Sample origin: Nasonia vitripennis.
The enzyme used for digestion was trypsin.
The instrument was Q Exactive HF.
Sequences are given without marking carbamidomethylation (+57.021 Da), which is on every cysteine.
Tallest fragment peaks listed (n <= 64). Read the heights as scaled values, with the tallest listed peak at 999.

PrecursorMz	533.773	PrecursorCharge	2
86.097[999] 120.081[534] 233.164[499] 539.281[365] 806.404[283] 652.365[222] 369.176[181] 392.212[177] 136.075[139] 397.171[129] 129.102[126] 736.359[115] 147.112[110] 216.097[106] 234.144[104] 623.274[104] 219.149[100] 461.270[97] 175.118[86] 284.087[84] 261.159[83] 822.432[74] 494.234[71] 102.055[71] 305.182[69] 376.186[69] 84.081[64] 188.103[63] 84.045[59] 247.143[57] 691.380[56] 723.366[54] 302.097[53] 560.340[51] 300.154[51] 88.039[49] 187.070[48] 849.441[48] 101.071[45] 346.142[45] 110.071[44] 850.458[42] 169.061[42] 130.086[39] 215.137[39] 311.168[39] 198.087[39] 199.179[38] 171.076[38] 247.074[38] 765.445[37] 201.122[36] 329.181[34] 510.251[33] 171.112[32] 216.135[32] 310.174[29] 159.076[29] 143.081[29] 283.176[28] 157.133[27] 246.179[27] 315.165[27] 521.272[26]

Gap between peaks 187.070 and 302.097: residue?
Between the peaks lies a gap of 115.027, matching aspartate (D), for which the residue mass is 115.027.

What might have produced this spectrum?
#1 EGDLLFSASK (prob. 99%)

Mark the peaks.
84.045 (E-H2O immonium); 84.081 (K-NH3 immonium); 86.097 (L/I immonium); 88.039 (D immonium); 102.055 (a1); 120.081 (F immonium); 129.102 (y1-H2O); 130.086 (y1-NH3); 147.112 (y1); 159.076 (a2); 169.061 (b2-H2O); 187.070 (b2); 216.135 (y2-H2O); 233.164 (LF-CO internal); 234.144 (y2); 261.159 (LF internal); 284.087 (b3-H2O); 302.097 (b3); 305.182 (y3); 392.212 (y4); 397.171 (b4-H2O); 510.251 (b5-H2O); 521.272 (y5-H2O); 539.281 (y5); 652.365 (y6); 765.445 (y7)

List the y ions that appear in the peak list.
y1, y2, y3, y4, y5, y6 and y7.

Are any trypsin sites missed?
No.

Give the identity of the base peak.
The ion L/I immonium gives the peak at m/z 86.097; it corresponds to the immonium ion of leucine or isoleucine.

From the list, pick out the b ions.
b2 and b3.